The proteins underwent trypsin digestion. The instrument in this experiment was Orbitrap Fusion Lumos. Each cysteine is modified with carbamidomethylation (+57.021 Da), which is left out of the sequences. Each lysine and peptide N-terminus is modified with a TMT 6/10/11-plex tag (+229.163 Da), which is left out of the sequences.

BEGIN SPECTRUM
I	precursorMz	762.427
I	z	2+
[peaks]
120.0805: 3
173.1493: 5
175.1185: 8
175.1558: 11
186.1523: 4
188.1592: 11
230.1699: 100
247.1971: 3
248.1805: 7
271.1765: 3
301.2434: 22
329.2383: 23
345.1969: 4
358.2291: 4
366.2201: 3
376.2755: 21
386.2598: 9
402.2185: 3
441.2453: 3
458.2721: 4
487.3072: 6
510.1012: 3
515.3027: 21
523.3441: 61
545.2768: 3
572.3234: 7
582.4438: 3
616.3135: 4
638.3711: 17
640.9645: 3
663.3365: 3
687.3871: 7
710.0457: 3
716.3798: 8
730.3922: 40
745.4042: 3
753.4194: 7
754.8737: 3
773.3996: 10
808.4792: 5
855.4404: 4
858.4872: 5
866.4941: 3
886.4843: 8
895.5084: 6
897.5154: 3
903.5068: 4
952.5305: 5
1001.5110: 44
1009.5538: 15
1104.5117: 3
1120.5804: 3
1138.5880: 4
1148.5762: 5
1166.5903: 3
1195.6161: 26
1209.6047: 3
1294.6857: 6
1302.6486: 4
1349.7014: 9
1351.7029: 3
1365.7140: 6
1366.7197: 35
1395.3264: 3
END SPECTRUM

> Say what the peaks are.
y1 +K: 376.2755
y2 +F: 523.3441
y3 +D: 638.3711
y5 +GI: 808.4792
y6 +S: 895.5084
y7 +G: 952.5305
y8 +G: 1009.5538
y9 +E: 1138.5880
y10 +G: 1195.6161
b1 +V: 329.2383
b2 +G: 386.2598
b3 +E: 515.3027
b4 +G: 572.3234
b6 +GS: 716.3798
b7 +G: 773.3996
b8 +I: 886.4843
b9 +D: 1001.5110
b10 +F: 1148.5762
y9-H2O: 1120.5804
a1: 301.2434
a3: 487.3072
a7: 745.4042
a8: 858.4872
precursor-H2O++: 753.4194
imm. F: 120.0805
intact tag: 230.1699

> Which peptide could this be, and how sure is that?
VGEGGSGIDFK
Certainty: almost certain

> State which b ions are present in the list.
b1, b2, b3, b4, b6, b7, b8, b9 and b10.

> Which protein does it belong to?
E3 ubiquitin-protein ligase HUWE1 (Huwe1, Q7TMY8), residues 3561 to 3571.